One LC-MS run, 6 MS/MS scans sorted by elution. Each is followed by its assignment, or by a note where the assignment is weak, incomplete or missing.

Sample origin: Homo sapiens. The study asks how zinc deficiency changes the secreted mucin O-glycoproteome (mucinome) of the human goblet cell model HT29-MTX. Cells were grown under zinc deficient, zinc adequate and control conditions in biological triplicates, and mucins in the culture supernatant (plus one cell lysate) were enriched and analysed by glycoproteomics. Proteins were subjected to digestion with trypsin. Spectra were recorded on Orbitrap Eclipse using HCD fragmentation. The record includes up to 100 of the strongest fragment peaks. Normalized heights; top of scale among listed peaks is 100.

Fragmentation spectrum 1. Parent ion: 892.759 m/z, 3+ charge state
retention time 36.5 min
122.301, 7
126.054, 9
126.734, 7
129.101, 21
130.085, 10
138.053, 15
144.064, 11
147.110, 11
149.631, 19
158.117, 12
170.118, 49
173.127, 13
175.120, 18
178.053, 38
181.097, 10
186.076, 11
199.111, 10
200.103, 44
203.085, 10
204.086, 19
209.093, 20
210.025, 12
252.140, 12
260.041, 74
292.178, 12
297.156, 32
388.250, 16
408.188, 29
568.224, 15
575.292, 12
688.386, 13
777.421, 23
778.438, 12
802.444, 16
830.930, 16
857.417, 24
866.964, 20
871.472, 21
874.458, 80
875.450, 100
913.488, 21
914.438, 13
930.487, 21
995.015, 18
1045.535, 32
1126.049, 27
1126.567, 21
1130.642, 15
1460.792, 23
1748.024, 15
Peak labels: y3 +LQK 388.250; y6 +GDK 688.386; y7 +N 802.444; y8 +Q 930.487; y15(2+) 830.930; y18(2+) +EQA 995.015; y19(2+) +T 1045.535; y1-H2O 129.101; y1-NH3 130.085; y8-NH3 913.488; b2-H2O 209.093; b4-H2O 408.188; b5-H2O 568.224; a2 199.111; internal-PAQ 297.156
Likeliest peptide: EPAQC(+57.02)TEQATVDTNSLQNGDKLQK with an M+1 precursor (good)
PTMs: carbamidomethylation on C5

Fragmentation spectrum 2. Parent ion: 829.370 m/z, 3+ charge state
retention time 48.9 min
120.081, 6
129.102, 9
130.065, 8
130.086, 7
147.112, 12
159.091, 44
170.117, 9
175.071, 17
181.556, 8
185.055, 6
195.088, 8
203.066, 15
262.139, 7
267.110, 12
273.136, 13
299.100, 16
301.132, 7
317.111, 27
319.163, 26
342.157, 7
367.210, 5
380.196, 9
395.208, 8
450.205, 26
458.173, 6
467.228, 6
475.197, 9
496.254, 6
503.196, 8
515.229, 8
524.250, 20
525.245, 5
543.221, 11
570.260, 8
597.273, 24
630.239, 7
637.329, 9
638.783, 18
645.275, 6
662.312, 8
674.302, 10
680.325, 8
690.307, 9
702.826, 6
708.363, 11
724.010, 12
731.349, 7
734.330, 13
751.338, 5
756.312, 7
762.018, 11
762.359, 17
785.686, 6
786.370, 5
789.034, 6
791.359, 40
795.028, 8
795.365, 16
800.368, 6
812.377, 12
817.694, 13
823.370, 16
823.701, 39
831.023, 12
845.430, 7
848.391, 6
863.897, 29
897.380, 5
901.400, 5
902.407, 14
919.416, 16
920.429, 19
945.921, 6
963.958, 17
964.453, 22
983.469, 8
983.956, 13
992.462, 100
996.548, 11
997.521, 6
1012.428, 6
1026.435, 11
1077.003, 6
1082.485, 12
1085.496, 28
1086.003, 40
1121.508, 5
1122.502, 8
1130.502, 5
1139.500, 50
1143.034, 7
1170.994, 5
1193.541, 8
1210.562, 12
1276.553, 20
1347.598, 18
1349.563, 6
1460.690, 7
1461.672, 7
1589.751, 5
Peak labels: y1 +K 147.112; y2 +D 262.139; y6 795.365; y9 +GET 1082.485; y10 +G 1139.500; y10(2+) 570.260; y11 +A 1210.562; b2 +DS 203.066; b8 1026.435; y1-H2O 129.102; y1-NH3 130.086; y10-H2O 1121.508; y11-NH3(2+) 597.273; b2-H2O 185.055; a2 175.071; F immonium 120.081; y10-H2O isotope 1122.502
Likeliest peptide: DSFRVFC(+57.02)NFTAGGETC(+57.02)LYPDK with an M+2 precursor (fair)

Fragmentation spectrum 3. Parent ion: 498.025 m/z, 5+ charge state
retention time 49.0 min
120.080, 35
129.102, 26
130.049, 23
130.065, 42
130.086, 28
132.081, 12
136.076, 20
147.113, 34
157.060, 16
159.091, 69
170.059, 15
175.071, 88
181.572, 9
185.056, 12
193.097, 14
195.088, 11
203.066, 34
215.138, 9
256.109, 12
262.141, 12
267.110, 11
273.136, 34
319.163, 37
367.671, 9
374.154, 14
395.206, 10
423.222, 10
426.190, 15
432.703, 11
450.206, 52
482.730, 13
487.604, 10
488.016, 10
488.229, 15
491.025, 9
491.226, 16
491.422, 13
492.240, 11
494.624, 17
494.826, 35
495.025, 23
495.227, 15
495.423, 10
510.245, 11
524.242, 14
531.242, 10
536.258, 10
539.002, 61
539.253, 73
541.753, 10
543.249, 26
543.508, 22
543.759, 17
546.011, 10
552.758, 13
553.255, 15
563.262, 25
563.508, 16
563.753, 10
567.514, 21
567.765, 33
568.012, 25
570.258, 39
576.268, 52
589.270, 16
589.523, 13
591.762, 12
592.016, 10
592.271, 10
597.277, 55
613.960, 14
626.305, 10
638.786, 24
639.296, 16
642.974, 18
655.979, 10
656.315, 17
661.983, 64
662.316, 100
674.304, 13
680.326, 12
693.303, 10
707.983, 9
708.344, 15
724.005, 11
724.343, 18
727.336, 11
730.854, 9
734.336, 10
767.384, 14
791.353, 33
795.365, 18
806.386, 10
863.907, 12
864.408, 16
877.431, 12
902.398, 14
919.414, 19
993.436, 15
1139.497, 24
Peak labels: y1 +K 147.113; y2 +D 262.141; y6 795.365; y9(2+) +GET 541.753; y10 +G 1139.497; y10(2+) 570.258; b2 +DS 203.066; y1-H2O 129.102; y1-NH3 130.086; b2-H2O 185.056; b4-H2O 488.229; b12-NH3(2+) 693.303; a2 175.071; F immonium 120.080; Y immonium 136.076
Likeliest peptide: DSFRVFC(+57.02)NFTAGGETC(+57.02)LYPDK with an M+2 precursor (speculative); DSFRVFC(+57.02)N(+0.98)FTAGGETC(+57.02)LYPDK with an M+1 precursor (speculative)

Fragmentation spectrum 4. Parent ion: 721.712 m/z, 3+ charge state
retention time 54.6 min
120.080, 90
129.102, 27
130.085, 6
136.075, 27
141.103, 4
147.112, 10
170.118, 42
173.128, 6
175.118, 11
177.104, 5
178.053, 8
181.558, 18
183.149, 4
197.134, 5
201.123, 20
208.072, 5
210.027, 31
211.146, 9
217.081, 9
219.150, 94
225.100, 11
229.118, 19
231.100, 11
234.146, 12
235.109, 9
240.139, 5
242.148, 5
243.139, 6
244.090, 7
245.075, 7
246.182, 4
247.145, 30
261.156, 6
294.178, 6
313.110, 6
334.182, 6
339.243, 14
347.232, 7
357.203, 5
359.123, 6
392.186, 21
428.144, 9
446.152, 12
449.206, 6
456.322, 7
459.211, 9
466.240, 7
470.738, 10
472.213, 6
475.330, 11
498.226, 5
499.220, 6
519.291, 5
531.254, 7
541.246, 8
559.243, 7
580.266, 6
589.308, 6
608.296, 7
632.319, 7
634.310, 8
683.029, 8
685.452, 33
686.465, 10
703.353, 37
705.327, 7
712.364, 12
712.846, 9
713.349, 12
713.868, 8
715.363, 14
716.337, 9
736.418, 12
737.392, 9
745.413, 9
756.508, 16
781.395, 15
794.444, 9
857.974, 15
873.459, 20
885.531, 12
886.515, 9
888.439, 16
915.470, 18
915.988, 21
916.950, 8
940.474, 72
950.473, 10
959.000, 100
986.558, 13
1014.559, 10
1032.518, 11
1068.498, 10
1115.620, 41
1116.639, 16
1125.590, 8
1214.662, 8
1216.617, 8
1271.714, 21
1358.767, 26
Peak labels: y1 +K 147.112; y2 +S 234.146; y3 +L 347.232; y4 +K 475.330; y6 +PL 685.452; y7 +A 756.508; y8 +E 885.531; y10 +TE 1115.620; y12 +GV 1271.714; y13 +S 1358.767; y14(2+) +L 736.418; y17(2+) +GAD 857.974; y18(2+) +N(+0.98) 915.470; y19(2+) +S 959.000; y20(2+) +F 1032.518; b2 +VF 247.145; b3 +S 334.182; b4 +N(+0.98) 449.206; y1-H2O 129.102; y1-NH3 130.085; y19-NH3(2+) 950.473; b6-H2O 559.243; a2 219.150; internal-PLK 339.243; internal-N(+0.98)GAD 359.123; internal-VTEE 459.211; F immonium 120.080
Likeliest peptide: VFSN(+0.98)GADLSGVTEEAPLKLSK (firm)
PTMs: deamidation on N4

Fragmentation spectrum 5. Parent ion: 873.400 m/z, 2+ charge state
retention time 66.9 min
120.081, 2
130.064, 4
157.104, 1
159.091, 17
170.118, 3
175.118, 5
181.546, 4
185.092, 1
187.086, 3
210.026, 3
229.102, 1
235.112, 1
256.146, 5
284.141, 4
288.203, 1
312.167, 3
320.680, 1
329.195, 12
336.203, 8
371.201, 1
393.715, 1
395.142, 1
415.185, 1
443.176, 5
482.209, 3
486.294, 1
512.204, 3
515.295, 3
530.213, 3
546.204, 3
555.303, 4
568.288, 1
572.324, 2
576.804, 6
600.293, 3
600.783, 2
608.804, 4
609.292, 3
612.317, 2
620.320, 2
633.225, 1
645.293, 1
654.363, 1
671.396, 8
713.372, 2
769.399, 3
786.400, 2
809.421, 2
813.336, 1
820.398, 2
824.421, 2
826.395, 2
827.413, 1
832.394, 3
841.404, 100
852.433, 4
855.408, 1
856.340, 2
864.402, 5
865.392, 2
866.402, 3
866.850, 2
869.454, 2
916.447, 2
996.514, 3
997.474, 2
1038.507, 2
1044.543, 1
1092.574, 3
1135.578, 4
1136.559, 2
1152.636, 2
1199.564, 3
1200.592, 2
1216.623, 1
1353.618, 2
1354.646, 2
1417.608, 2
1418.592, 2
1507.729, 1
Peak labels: y1 +R 175.118; y3 +PG 329.195; y5 +SR 572.324; y6 +V 671.396; y7(2+) +D 393.715; y10(2+) +PWM(+15.99) 608.804; b3 +C(+39.99)LW 443.176; b4 +S 530.213; b6 +PW 813.336; b11 1417.608; y3-NH3 312.167; y5-NH3 555.303; y6-NH3 654.363; y7-NH3 769.399; y8-NH3 916.447; y10-NH3 1199.564; y10-CH4SO(2+) 576.804; y10-NH3(2+) 600.293; b4-H2O 512.204; a2 229.102; a3 415.185; prec-CH4SO(2+) 841.404; prec-H2O(2+) 864.402; internal-PWM(+15.99)D 546.204; W immonium 159.091
Likeliest peptide: C(+39.99)LWSPWM(+15.99)DVSRPGR (fair)

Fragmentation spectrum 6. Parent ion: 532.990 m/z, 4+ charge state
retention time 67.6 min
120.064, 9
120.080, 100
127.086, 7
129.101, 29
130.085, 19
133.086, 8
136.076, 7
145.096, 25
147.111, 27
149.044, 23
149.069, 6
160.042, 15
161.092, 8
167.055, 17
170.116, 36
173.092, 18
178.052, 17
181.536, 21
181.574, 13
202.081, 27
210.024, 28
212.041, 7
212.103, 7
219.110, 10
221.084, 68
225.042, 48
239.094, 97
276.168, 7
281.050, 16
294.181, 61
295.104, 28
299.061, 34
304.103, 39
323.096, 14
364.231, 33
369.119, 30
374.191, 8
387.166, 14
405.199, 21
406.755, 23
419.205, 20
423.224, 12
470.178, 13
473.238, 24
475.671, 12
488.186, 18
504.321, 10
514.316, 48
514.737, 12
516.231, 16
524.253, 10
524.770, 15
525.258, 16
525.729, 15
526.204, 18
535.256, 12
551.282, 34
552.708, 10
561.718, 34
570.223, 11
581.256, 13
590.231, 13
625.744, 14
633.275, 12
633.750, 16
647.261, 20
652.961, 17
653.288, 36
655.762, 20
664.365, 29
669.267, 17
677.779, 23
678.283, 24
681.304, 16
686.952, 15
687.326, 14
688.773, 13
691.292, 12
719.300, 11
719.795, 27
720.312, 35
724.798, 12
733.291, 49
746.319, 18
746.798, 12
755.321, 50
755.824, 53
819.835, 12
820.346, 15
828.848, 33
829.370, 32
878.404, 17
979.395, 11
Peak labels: y1 +K 147.111; y2 +F 294.181; y3 +E 423.224; y4 +Q 551.282; y5 +I 664.365; y11(2+) 719.795; y12(2+) +A 755.321; y13(2+) +F 828.848; y14(2+) +V 878.404; b2 +AT 173.092; b5 +SNV 473.238; y1-H2O 129.101; y1-NH3 130.085; y12-H2O(2+) 746.319; y12-NH3(2+) 746.798; y13-NH3(2+) 820.346; a2 145.096; F immonium 120.080; y12(2+) isotope 755.824
Likeliest peptide: ATSNVFAMFDQSQIQEFK plus a potassium ion in place of a proton (+37.956 Da), site not determined (good)